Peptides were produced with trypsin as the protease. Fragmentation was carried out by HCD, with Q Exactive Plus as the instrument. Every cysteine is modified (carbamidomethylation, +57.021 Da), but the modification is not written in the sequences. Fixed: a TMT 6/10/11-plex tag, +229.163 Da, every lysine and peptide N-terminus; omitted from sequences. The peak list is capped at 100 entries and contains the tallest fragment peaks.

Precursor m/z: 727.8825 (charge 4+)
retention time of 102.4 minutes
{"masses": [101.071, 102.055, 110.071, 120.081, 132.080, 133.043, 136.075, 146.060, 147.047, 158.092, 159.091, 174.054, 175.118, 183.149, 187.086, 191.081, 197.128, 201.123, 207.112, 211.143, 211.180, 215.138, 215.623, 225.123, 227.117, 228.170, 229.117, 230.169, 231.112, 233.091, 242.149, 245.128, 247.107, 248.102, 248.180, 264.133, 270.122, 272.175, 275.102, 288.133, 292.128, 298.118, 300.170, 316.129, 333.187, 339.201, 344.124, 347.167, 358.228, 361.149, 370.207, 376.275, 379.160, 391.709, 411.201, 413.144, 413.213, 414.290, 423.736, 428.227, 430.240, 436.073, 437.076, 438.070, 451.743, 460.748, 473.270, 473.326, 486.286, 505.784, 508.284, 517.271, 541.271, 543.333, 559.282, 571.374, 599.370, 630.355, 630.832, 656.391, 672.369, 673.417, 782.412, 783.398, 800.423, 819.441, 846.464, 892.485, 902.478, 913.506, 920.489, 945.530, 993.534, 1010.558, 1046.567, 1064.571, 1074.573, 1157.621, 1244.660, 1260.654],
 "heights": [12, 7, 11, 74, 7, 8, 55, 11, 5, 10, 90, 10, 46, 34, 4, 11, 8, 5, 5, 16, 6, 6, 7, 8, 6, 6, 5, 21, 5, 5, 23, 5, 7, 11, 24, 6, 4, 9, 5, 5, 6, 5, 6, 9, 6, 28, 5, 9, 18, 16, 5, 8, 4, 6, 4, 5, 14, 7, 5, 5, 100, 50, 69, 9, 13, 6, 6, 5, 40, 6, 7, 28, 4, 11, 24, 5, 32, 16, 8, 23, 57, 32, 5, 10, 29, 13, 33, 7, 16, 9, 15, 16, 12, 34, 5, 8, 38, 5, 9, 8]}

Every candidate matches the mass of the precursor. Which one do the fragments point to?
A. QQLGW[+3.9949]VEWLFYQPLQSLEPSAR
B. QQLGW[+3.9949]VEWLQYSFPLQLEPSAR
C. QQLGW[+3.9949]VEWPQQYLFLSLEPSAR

Option B.

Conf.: 90%
Marked peaks: 101.071 is imm. Q, 102.055 is imm. E, 120.081 is imm. F, 136.075 is imm. Y, 158.092 is y1-NH3, 159.091 is imm. W, 175.118 is y1, 183.149 is int PL-CO, 201.123 is int VE-CO, 207.112 is y4-NH3++, 211.143 is int PL, 215.623 is y4++, 229.117 is int VE, 230.169 is cleaved tag, 242.149 is int QL, 245.128 is int FP, 248.102 is int GW[+3.9949], 264.133 is int QY-CO, 272.175 is int WL-CO, 288.133 is int EW-CO, 292.128 is int QY, 298.118 is int EW-H2O, 300.170 is int WL, 316.129 is int EW, 333.187 is y3, 339.201 is int PLQ, 358.228 is b1, 361.149 is int QYS-H2O, 379.160 is int QYS, 391.709 is y7-H2O++, 413.213 is y4-NH3, 428.227 is int WLQ, 430.240 is y4, 486.286 is b2, 505.784 is y9++, 541.271 is y5-H2O, 559.282 is y5, 571.374 is a3, 599.370 is b3, 656.391 is b4, 672.369 is y6, 782.412 is y7-H2O, 783.398 is y7-NH3, 800.423 is y7, 846.464 is b5, 913.506 is y8, 945.530 is b6, 993.534 is y9-NH3, 1010.558 is y9, 1074.573 is b7, 1157.621 is y10, 1244.660 is y11, 1260.654 is b8